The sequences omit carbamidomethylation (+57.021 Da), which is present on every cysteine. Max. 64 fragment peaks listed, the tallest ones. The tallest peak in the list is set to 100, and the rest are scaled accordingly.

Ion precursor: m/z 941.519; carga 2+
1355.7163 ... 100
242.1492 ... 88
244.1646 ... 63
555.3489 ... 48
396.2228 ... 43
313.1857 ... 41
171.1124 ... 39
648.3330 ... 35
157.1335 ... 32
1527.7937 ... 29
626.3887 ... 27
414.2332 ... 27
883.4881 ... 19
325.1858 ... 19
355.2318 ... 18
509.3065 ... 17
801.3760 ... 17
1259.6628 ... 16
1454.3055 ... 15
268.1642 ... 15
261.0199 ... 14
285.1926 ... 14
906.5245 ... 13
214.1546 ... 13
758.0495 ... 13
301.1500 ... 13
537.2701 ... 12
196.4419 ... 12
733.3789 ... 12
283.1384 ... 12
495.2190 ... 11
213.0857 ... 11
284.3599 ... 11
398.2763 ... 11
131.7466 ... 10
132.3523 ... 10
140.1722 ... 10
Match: IGAIATPDFIQEAPTLPK
Conf.: 90%
Calculated mass: 1881.0248 Da
Cleavages seen: 8 of 17
From protein: Propionate--CoA ligase (ACSS2, A0A671Z0X7)
Species: Sparus aurata
Precursor neutral mass: 1881.023 Da
Order not shown by the fragments: I1-G2, A5-T6, P7-I10, Q11-E12, P14-L16, P17-K18
Peak labels: y2+ 244.1646, y5+ 555.3489, y6+ 626.3887, y8+ 883.4881, y12+ 1355.7163, y14+ 1527.7937, b2+ 171.1124, b3+ 242.1492, b4+ 355.2318, b6-H2O+ 509.3065, a3+ 214.1546, internal-PD 213.0857, internal-GAIA 313.1857

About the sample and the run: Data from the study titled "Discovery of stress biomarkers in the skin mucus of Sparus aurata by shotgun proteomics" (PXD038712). Sample from Sparus aurata. Sample details: material: skin mucus; treatment: hypoxia. The digestion used trypsin. Data were collected on Q Exactive.